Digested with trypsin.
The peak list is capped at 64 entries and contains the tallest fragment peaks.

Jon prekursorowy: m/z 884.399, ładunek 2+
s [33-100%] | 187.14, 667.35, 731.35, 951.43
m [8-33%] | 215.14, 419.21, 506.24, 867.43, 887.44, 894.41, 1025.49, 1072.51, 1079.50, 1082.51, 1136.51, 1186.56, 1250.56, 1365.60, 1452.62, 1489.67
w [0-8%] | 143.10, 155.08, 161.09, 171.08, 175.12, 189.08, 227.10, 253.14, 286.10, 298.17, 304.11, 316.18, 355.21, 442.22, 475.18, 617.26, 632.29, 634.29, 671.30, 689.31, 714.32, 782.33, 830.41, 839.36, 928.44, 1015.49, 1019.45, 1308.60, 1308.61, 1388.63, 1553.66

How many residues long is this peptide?
The peptide is 16 residues long.

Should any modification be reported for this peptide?
Yes. Mods: oxidation on M15.

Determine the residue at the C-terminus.
The residue is arginine (R).

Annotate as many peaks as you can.
175.12 (y(1)), 419.21 (y(3)), 506.24 (y(4)), 634.29 (y(5)), 731.35 (y(6)), 894.41 (y(7)), 951.43 (y(8)), 1079.50 (y(9)), 1136.51 (y(10)), 1250.56 (y(11)), 1365.60 (y(12)), 1452.62 (y(13)), 1553.66 (y(14)), 215.14 (b(2)), 316.18 (b(3)), 632.29 (b(6)), 689.31 (b(7)), 355.21 (y(3)-CH4SO), 667.35 (y(6)-CH4SO), 714.32 (y(6)-NH3), 830.41 (y(7)-CH4SO), 887.44 (y(8)-CH4SO), 1015.49 (y(9)-CH4SO), 1072.51 (y(10)-CH4SO), 1186.56 (y(11)-CH4SO), 1388.63 (y(13)-CH4SO), 1489.67 (y(14)-CH4SO), 298.17 (b(3)-H2O), 671.30 (b(7)-H2O), 1019.45 (b(10)-H2O), 187.14 (a(2)), 286.10 (int TSD-H2O), 304.11 (int TSD)

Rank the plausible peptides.
#1 TITSDNGQGYPQSPM[+15.9949]R, very strong

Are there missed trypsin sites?
None.

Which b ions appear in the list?
b2, b3, b6 and b7.